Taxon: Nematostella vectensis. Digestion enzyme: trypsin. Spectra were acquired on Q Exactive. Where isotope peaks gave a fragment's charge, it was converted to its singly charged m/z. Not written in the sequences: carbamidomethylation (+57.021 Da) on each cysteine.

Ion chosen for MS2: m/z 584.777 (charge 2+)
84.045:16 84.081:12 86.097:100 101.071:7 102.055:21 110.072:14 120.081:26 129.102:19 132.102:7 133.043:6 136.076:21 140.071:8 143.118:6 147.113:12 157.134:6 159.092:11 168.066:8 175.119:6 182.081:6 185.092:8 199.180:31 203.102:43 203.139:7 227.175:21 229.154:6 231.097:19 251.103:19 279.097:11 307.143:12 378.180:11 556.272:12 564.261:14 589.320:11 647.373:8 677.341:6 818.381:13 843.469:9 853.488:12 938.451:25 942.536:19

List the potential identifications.
TEGGFIWACK (confidence 99%)

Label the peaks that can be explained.
| m/z | ion |
|---|---|
| 84.045 | immonium E-18 |
| 84.081 | immonium K-17 |
| 86.097 | immonium L/I |
| 102.055 | immonium E |
| 120.081 | immonium F |
| 129.102 | y1-18 |
| 133.043 | immonium C(cam) |
| 147.113 | y1 |
| 159.092 | immonium W |
| 203.102 | a2 |
| 231.097 | b2 |
| 307.143 | y2 |
| 378.180 | y3 |
| 564.261 | y4 |
| 677.341 | y5 |
| 938.451 | y8 |

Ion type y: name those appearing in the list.
y1, y2, y3, y4, y5 and y8.

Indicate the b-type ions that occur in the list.
b2.